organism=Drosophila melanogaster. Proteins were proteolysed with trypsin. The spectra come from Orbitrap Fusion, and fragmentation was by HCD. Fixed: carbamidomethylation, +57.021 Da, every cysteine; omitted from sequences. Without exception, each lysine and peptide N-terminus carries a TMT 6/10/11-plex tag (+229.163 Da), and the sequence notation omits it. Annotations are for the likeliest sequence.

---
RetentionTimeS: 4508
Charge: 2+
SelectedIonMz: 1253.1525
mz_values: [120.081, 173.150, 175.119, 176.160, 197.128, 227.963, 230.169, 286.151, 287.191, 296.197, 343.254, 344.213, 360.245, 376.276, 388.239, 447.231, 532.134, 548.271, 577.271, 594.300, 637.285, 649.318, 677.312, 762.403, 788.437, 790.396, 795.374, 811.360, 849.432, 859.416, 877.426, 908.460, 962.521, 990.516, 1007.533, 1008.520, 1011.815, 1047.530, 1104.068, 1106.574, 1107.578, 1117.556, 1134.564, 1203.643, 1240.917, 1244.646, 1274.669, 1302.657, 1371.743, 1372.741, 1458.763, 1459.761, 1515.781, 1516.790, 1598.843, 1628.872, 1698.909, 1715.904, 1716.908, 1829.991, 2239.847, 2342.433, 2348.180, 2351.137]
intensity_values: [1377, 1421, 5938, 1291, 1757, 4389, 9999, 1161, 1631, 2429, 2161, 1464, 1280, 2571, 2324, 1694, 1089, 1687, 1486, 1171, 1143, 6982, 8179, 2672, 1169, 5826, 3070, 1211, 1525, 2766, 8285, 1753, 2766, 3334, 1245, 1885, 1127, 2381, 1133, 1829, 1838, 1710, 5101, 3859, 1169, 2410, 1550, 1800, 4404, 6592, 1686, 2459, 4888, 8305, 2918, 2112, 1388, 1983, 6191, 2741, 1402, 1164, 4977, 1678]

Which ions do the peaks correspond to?
m/z 120.081: imm. F
m/z 175.119: y1
m/z 197.128: int PV
m/z 230.169: cleaved tag
m/z 286.151: y2-NH3
m/z 287.191: b1
m/z 296.197: int PVV
m/z 360.245: a2
m/z 388.239: b2
m/z 447.231: y4
m/z 548.271: b3
m/z 577.271: y5-NH3
m/z 594.300: y5
m/z 649.318: a4
m/z 677.312: b4
m/z 762.403: a5
m/z 790.396: b5
m/z 795.374: y7
m/z 849.432: a6
m/z 859.416: b6-H2O
m/z 877.426: b6
m/z 908.460: y8
m/z 962.521: a7
m/z 990.516: b7
m/z 1007.533: y9
m/z 1047.530: b8
m/z 1106.574: a9
m/z 1107.578: a9 isotope
m/z 1134.564: b9
m/z 1203.643: y11
m/z 1244.646: precursor-NH3++
m/z 1274.669: y12
m/z 1302.657: b11
m/z 1371.743: y13
m/z 1372.741: y13 isotope
m/z 1458.763: y14
m/z 1459.761: y14 isotope
m/z 1515.781: y15
m/z 1516.790: y15 isotope
m/z 1628.872: y16
m/z 1715.904: y17

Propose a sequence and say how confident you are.
  GTCELSIGSPAPVVISNFGSQR - high, 99%

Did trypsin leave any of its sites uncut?
Zero missed sites.

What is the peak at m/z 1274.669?
m/z 1274.669 is y12: the last 12 residues (APVVISNFGSQR), charge 1+.